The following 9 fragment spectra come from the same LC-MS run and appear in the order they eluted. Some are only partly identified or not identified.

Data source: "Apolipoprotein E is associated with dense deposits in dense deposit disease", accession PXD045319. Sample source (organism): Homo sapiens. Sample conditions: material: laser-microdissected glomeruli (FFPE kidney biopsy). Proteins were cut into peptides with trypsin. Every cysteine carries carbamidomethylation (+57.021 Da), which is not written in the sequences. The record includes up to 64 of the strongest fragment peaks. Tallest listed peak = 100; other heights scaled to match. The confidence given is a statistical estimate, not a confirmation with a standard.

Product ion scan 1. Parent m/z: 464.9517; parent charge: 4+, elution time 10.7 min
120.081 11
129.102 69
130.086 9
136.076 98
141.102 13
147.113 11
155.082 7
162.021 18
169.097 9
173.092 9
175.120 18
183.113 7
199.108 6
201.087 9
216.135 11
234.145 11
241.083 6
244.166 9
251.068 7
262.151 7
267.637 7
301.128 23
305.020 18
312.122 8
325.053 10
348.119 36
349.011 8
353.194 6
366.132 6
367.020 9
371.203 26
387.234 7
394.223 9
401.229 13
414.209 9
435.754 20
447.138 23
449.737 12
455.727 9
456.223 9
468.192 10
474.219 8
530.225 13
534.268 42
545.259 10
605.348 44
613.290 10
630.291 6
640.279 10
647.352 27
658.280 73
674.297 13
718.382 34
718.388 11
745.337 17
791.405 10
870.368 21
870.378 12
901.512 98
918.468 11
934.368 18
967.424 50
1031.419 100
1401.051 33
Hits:
  ERDEAGPAPPCMM(ox)HSR - uncertain
  ERDEAGPAPPCM(ox)MHSR - uncertain
Precursor neutral mass: 1855.778 Da
Fragment ions for the first candidate: 175.120: y(1), 262.151: y(2), 934.368: y(7), 1031.419: y(8), 530.225: b(4), 301.128: b(5)(2+), 658.280: b(6), 613.290: y(5)-CH4SO, 870.368: y(7)-CH4SO, 967.424: y(8)-CH4SO

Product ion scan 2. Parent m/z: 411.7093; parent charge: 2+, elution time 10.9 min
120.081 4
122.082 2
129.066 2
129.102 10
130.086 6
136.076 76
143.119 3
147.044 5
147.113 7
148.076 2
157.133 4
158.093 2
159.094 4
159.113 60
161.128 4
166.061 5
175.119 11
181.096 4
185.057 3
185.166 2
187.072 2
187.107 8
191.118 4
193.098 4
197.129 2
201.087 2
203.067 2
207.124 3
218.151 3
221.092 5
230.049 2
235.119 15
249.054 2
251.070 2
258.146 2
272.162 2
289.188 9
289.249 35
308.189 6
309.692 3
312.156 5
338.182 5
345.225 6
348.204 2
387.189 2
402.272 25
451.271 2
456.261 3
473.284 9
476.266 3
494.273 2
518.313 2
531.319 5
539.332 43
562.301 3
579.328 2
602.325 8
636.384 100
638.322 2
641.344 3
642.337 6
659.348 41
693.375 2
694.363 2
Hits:
  EGGQLYR - probable
Molecular formula: C35H55N11O12; Mass error: +1.1 ppm; Precursor neutral mass: 821.404 Da
Fragment ions: 175.119: y(1), 338.182: y(2), 451.271: y(3), 579.328: y(4), 693.375: y(6), 187.072: b(2), 158.093: y(1)-NH3, 562.301: y(4)-NH3, 136.076: Imm-Y
Probably co-isolated: YGEQGLR, charge 2, m/z 411.71; its peaks: 221.092: b(2), 345.225: y(3), 473.284: y(4), 602.325: y(5), 659.348: y(6)

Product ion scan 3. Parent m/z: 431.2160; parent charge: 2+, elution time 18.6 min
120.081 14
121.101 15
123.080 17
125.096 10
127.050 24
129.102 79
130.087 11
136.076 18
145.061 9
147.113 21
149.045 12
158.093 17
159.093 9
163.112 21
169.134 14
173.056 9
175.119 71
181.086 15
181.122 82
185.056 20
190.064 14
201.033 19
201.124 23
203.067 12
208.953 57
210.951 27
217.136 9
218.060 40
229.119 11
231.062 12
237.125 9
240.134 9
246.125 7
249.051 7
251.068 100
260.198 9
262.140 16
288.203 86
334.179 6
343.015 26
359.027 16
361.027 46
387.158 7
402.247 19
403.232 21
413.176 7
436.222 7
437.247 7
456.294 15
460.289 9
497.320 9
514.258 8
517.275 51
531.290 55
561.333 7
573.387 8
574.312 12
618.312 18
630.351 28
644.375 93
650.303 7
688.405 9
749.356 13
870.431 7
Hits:
  GCLQDLR - secure
Molecular formula: C34H60N12O12S; Mass error: +0.0 ppm; Precursor neutral mass: 860.417 Da
Fragment ions: 175.119: y(1), 288.203: y(2), 403.232: y(3), 531.290: y(4), 644.375: y(5), 218.060: b(2), 158.093: y(1)-NH3, 514.258: y(4)-NH3, 190.064: a(2)

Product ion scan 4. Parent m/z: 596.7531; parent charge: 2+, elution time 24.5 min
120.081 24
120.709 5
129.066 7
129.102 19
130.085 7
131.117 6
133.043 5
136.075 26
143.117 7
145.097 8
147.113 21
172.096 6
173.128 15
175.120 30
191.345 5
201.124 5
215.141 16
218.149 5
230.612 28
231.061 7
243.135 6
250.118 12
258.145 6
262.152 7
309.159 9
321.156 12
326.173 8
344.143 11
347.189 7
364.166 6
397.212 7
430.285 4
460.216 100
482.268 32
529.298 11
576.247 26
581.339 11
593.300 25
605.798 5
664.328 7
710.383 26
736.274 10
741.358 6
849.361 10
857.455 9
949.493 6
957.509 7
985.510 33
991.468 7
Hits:
  DDILCPDCGK - probable
Molecular formula: C47H77N13O19S2; Mass error: +1.4 ppm; Precursor neutral mass: 1191.492 Da
Fragment ions: 147.113: y(1), 364.166: y(3), 576.247: y(5), 736.274: y(6), 849.361: y(7), 231.061: b(2), 344.143: b(3), 129.102: y(1)-H2O, 130.085: y(1)-NH3, 133.043: Imm-C(cam)

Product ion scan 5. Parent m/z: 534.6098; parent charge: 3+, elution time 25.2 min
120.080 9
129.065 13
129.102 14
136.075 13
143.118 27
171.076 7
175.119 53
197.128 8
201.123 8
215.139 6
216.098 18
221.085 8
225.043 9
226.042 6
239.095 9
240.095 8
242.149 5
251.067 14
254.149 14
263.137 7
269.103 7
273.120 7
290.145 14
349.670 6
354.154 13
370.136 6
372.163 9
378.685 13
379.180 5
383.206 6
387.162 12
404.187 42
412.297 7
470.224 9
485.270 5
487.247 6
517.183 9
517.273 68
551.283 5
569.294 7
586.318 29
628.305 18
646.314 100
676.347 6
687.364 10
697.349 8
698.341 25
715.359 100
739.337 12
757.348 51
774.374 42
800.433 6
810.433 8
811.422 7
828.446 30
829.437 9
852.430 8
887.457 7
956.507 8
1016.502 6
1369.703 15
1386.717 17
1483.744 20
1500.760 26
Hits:
  KNLEETSPVTQAER - probable
  KNLETESPVTQAER - outside chance
Molecular formula: C66H112N20O26; Mass error: +1.2 ppm; Precursor neutral mass: 1600.808 Da
Fragment ions for the first candidate: 175.119: y(1), 800.433: y(7), 887.457: y(8), 485.270: b(4), 715.359: b(6), 697.349: b(6)-H2O, 698.341: b(6)-NH3, 349.670: b(6)-NH3(2+), 687.364: a(6)

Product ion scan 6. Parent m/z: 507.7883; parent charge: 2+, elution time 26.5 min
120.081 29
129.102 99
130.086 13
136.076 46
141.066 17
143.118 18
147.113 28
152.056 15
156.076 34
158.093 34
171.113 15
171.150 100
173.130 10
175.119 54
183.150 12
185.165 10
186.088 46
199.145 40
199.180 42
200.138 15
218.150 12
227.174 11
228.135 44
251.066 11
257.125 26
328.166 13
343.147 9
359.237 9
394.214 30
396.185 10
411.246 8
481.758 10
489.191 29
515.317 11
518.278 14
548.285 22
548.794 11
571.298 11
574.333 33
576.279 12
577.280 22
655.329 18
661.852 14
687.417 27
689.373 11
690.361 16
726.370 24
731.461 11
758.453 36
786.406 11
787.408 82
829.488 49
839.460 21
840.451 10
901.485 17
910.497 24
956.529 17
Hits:
  NAAALSQALR - secure
Molecular formula: C42H75N15O14; Mass error: +0.3 ppm; Precursor neutral mass: 1013.562 Da
Fragment ions: 175.119: y(1), 359.237: y(3), 574.333: y(5), 687.417: y(6), 758.453: y(7), 829.488: y(8), 186.088: b(2), 257.125: b(3), 328.166: b(4), 840.451: b(9), 158.093: a(2)

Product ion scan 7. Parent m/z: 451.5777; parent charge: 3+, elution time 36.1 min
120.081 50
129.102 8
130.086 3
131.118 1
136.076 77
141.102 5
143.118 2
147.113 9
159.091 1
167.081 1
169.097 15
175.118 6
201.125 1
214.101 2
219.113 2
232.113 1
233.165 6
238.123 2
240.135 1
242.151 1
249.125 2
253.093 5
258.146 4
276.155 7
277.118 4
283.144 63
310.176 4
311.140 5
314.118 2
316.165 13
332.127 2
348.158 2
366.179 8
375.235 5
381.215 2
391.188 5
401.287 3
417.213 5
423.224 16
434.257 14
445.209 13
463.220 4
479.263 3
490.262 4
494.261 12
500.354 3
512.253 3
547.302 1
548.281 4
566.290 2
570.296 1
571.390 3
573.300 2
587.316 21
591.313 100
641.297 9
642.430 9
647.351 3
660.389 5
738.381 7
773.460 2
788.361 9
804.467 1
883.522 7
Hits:
  DHLISVTPDSIR - probable
Molecular formula: C58H97N17O20; Mass error: +1.2 ppm; Precursor neutral mass: 1351.711 Da
Fragment ions: 175.118: y(1), 375.235: y(3), 490.262: y(4), 587.316: y(5), 253.093: b(2), 366.179: b(3), 479.263: b(4), 240.135: b(4)(2+), 566.290: b(5), 570.296: y(5)-NH3, 548.281: b(5)-H2O, 647.351: b(6)-H2O, 423.224: b(8)-H2O(2+)

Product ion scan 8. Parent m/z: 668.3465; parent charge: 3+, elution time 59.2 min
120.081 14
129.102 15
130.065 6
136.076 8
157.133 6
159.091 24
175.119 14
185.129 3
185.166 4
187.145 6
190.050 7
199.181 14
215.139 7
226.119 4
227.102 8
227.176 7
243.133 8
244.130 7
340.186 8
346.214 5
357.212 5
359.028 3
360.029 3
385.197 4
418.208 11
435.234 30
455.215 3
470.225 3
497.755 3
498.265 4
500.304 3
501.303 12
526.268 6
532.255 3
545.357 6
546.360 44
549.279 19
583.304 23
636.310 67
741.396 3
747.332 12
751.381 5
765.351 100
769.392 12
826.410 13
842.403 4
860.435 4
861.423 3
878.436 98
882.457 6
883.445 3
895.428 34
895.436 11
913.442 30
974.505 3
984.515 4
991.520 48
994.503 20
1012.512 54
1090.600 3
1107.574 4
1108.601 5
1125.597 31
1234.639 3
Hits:
  KDPELWGSVLLESNPYR - secure
Molecular formula: C91H139N23O28; Mass error: +0.8 ppm; Precursor neutral mass: 2002.018 Da
Fragment ions: 175.119: y(1), 435.234: y(3), 549.279: y(4), 636.310: y(5), 765.351: y(6), 878.436: y(7), 991.520: y(8), 1090.600: y(9), 1234.639: y(11), 244.130: b(2), 470.225: b(4), 583.304: b(5), 769.392: b(6), 385.197: b(6)(2+), 826.410: b(7), 913.442: b(8), 1012.512: b(9), 1125.597: b(10), 418.208: y(3)-NH3, 532.255: y(4)-NH3, 860.435: y(7)-H2O, 974.505: y(8)-NH3, 226.119: b(2)-H2O, 227.102: b(2)-NH3, 751.381: b(6)-H2O, 895.428: b(8)-H2O, 994.503: b(9)-H2O, 497.755: b(9)-H2O(2+), 1107.574: b(10)-H2O, 741.396: a(6), 984.515: a(9), 199.181: internal-LL-CO, 215.139: internal-EL-CO, 227.176: internal-LL, 243.133: internal-EL, 340.186: internal-PEL, 357.212: internal-GSVL, 455.215: internal-DPEL, 526.268: internal-PELW, 136.076: Imm-Y, 159.091: Imm-W

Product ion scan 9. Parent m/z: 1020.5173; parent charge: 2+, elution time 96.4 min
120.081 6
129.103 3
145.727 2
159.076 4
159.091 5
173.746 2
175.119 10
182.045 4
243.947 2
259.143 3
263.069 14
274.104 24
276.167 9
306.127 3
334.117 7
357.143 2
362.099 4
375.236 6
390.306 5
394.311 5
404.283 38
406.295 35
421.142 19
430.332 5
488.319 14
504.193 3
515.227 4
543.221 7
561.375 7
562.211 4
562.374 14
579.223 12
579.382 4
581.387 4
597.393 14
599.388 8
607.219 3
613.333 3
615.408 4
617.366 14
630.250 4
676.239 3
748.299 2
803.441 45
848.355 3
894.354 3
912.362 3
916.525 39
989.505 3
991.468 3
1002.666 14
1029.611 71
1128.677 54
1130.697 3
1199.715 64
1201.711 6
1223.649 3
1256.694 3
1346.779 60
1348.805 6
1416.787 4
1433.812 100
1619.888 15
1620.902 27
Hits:
  SADM(ox)WSFAVLLWELVTR - secure
Molecular formula: C95H142N22O26S; Mass error: +0.7 ppm; Precursor neutral mass: 2039.020 Da
Fragment ions: 175.119: y(1), 276.167: y(2), 375.236: y(3), 488.319: y(4), 617.366: y(5), 803.441: y(6), 916.525: y(7), 1029.611: y(8), 1128.677: y(9), 1199.715: y(10), 1346.779: y(11), 1433.812: y(12), 1619.888: y(13), 159.076: b(2), 274.104: b(3), 421.142: b(4), 607.219: b(5), 912.362: b(8), 259.143: y(2)-NH3, 1416.787: y(12)-NH3, 357.143: b(4)-CH4SO, 543.221: b(5)-CH4SO, 630.250: b(6)-CH4SO, 676.239: b(6)-H2O, 848.355: b(8)-CH4SO, 894.354: b(8)-H2O, 579.223: a(5), 263.069: internal-DM(ox), 120.081: Imm-F, 159.091: Imm-W, 1620.902: y(13) M+1